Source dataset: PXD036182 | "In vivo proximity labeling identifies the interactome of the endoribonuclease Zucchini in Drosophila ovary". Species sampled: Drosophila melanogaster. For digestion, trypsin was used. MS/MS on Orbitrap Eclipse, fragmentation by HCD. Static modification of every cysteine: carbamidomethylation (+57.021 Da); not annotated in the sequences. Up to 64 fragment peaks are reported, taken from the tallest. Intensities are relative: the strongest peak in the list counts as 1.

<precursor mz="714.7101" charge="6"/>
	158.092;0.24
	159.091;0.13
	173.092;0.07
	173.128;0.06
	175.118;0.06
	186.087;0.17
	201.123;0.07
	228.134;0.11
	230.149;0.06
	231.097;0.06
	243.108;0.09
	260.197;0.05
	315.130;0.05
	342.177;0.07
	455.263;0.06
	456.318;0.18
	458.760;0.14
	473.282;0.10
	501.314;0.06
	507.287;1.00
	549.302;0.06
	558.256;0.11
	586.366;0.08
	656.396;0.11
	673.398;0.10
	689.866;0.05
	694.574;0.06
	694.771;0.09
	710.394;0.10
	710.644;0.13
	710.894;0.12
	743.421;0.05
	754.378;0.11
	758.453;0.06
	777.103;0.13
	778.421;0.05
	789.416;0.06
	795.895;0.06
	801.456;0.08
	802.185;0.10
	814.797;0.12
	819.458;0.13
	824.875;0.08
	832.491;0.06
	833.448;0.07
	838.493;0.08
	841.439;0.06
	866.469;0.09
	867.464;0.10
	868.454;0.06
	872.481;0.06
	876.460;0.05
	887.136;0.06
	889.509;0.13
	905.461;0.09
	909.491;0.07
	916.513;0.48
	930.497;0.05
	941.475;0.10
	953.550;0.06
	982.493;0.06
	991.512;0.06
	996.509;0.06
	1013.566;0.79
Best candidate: NAGVLPHVQKSWYTVMGAGARGYKWAEVNVPPYAEPVIK
Estimated confidence: 90%
Chemical formula: C199H300N52O52S
Monoisotopic mass: 4282.2150 Da
Error: +0.5 ppm
Matched intensity: 49%
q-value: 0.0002
Protein: AT01533p (Tmem214, Q9VKM7)
Location: 528-566
What each peak is:
mz,ion
158.092,a2
159.091,immonium W
173.128,internal-TV-CO
186.087,b2
201.123,internal-TV
228.134,internal-VQ
243.108,b3
260.197,y2
342.177,b4
455.263,b5
456.318,y4
458.760,b9(2+)
507.287,y9(2+)
558.256,internal-PPYAE
656.396,y6
801.456,y7-H2O
819.458,y7
868.454,y24(3+)
1013.566,y9